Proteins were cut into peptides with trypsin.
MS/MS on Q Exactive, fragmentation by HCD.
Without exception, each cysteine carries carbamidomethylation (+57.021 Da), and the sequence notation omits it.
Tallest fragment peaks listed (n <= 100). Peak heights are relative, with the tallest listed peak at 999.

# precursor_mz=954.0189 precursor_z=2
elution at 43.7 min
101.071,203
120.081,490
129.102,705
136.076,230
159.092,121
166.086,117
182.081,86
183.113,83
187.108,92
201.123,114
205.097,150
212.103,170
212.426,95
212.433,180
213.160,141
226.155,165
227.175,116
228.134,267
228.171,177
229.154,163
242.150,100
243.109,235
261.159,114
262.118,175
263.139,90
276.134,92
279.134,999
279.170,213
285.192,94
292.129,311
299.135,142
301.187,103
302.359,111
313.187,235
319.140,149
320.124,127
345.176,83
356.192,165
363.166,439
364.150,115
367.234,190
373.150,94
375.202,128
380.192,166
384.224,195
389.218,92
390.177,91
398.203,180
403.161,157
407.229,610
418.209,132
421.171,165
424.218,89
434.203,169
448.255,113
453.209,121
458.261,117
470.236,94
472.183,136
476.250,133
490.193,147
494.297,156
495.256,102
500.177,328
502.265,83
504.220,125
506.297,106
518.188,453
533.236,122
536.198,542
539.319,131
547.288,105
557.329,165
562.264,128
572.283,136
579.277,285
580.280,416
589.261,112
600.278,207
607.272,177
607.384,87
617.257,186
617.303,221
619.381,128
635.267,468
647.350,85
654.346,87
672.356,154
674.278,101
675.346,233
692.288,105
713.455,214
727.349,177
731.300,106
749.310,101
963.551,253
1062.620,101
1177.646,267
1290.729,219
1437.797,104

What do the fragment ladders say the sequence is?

Precursor at m/z 954.0189 and 2+, hence neutral mass 1906.023 Da.

The y-ion series, read from the C-terminus, with a start of 19.018 (water plus a proton):
y1 182.081: +163.063 = Y
y2 279.134: +97.053 = P
y3 407.229: +128.095 = K
y4 506.297: +99.068 = V
y5 619.381: +113.084 = L/I
y? 963.551: +344.170 = a gap, not read here
y? 1062.620: +99.069 = V
y? 1177.646: +115.026 = D
y? 1290.729: +113.083 = L/I
y? 1437.797: +147.068 = F
Step from the last y ion to MH+: 469.23 = a gap, not read here

We read the b series from the N-terminus, starting from a proton (1.007):
b2 228.134: +227.127 = a gap that fits A + R, or L/I + N, or Q + V (order open)
b3 356.192: +128.058 = Q
b4 470.236: +114.044 = N
b5 617.303: +147.067 = F

Sequence with mass gaps: {227.127}QNFLDV{344.170}LVKPY. L is written for L/I.

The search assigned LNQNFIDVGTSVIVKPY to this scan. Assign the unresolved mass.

227.127 = LN (calculated 227.127)
344.170 = GTSV (calculated 344.170)
Whole peptide: calculated 1906.020 Da, measured 1906.023.

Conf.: 99%
Peak annotations:
y1	182.081
y2	279.134
y3	407.229
y4	506.297
y5	619.381
y9	963.551
y10	1062.620
y11	1177.646
y12	1290.729
y13	1437.797
b2	228.134
b3	356.192
b4	470.236
b5	617.303
y3-H2O	389.218
b4-NH3	453.209
b5-NH3	600.278
internal VGTS	345.176
internal NFI	375.202
internal QNF	390.177
internal NQNF	504.220
immonium Q	101.071
immonium F	120.081
immonium Y	136.076